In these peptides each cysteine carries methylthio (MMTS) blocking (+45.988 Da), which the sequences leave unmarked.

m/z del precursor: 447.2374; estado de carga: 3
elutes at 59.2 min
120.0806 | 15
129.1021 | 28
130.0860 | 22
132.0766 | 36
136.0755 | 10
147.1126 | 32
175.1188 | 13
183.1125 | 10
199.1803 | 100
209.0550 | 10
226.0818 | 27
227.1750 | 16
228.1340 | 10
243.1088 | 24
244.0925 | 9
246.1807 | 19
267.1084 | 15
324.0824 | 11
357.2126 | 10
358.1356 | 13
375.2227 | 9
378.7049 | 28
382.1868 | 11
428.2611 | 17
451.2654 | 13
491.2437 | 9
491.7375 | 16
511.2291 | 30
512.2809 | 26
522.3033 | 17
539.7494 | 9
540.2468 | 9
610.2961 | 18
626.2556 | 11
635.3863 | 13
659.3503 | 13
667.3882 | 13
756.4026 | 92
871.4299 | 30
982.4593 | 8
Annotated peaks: y1 (147.1126); y2 (246.1807); y3 (375.2227); y4 (512.2809); y5 (659.3503); y6 (756.4026); y6^2+ (378.7049); y7 (871.4299); b2 (227.1750); y1-H2O (129.1021); y1-NH3 (130.0860); y3-H2O (357.2126); y8-NH3 (982.4593); y8-H2O^2+ (491.2437); y8-NH3^2+ (491.7375); b4-H2O (451.2654); a2 (199.1803); internal LN (228.1340); internal NQ (243.1088); internal QD (244.0925); internal HE (267.1084); internal NQD (358.1356); internal PFH (382.1868); internal PFHE (511.2291); internal PFHEV (610.2961); imm. F (120.0806)
Best match: LLNQDPFHEVK
Confidence: secure, 99%
Modified residues: none
Error: -2.1 ppm
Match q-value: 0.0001
Source protein: GBF-interacting protein 1 N-terminal domain-containing protein (AXG93_3415s1270, A0A176WEL4)
Organism: Marchantia polymorpha
Stretches of unproven order: N3-Q4

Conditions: Sample: Marchantia polymorpha. Proteolytic enzyme: trypsin. MS2 spectra: HCD, acquired on Orbitrap Exploris 480.